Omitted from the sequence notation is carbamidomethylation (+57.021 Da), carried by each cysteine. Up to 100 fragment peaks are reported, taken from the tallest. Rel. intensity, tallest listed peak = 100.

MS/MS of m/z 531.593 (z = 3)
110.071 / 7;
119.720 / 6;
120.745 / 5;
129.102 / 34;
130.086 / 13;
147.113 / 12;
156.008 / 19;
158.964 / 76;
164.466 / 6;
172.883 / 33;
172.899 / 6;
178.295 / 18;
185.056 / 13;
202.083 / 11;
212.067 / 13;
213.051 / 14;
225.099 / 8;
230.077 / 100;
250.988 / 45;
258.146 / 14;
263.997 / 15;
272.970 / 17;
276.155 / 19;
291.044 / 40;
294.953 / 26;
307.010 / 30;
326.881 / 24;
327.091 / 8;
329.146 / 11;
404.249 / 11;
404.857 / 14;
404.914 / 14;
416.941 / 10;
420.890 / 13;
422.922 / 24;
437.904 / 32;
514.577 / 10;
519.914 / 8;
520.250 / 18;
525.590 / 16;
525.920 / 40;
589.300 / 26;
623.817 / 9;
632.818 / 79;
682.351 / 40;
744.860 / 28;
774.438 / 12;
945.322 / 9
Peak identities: 147.113 (y1) | 276.155 (y2) | 404.249 (y3) | 774.438 (y6) | 589.300 (y9++) | 632.818 (y10++) | 682.351 (y11++) | 230.077 (b2) | 329.146 (b3) | 129.102 (y1-H2O) | 130.086 (y1-NH3) | 258.146 (y2-H2O) | 623.817 (y10-H2O++) | 212.067 (b2-H2O) | 213.051 (b2-NH3) | 202.083 (a2) | 525.590 (p-H2O+++) | 525.920 (p-NH3+++) | 225.099 (internal SH) | 110.071 (imm. H)
Best hit: DNVSHEHQEIKEK
Posterior probability: 0.99
Close rivals: none in contention
Theoretical neutral mass: 1591.7590 Da
Share of listed intensity explained: 46%
Bonds covered: 7 of 12
Order not fixed by the main ion series: D1-N2, H5-H7, Q8-I10

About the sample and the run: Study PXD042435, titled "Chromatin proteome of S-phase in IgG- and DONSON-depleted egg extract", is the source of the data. Sample source (organism): Xenopus laevis. The proteins were cleaved with trypsin. The instrument was Orbitrap Fusion Lumos.